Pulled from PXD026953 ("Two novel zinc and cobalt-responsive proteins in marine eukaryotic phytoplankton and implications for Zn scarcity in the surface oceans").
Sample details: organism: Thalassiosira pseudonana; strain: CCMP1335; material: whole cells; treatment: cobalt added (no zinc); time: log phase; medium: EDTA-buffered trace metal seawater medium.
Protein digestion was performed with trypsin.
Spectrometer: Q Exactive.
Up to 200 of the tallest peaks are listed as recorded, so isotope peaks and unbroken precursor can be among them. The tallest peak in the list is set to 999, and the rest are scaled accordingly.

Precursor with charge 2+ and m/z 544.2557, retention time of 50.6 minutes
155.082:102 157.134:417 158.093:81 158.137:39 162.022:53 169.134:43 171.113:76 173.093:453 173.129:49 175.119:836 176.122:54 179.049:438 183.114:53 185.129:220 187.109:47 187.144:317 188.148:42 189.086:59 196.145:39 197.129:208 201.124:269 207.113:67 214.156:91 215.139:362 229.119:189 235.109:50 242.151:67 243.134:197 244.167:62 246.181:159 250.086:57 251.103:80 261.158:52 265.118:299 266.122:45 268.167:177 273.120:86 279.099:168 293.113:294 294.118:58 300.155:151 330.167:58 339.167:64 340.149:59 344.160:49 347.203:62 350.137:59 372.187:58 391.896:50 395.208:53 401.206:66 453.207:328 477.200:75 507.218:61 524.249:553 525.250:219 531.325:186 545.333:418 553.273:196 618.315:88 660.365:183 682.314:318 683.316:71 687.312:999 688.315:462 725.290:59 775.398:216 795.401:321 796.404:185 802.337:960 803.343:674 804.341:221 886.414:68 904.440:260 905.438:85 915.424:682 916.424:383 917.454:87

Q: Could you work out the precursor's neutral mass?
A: Mass (neutral) 1086.497 Da, computed as (m/z − 1.00728) × 2.

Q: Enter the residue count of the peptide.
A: 9 residues.

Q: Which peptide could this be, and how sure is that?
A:
#1 ATLDYAYDR	99%

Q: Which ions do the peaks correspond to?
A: 155.08 = b2-H2O, 158.09 = y1-NH3, 173.09 = b2, 175.12 = y1, 176.12 = y1 M+1, 187.14 = int. TL-CO, 188.15 = int. TL-CO M+1, 197.13 = int. TL-H2O, 201.12 = int. LD-CO, 207.11 = int. YA-CO, 215.14 = int. TL, 229.12 = int. LD, 235.11 = int. YA, 251.10 = int. DY-CO, 268.17 = b3-H2O, 273.12 = y2-NH3, 279.10 = int. DY, 330.17 = int. TLD, 344.16 = y5²⁺, 350.14 = int. DYA, 401.21 = b4, 453.21 = y3, 507.22 = y4-NH3, 524.25 = y4, 525.25 = y4 M+1, 687.31 = y5, 688.32 = y5 M+1, 802.34 = y6, 803.34 = y6 M+1, 804.34 = y6 M+2, 915.42 = y7, 916.42 = y7 M+1

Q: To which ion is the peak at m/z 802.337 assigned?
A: The signal at m/z 802.337 is annotated y6: the last 6 residues (DYAYDR), charge 1+.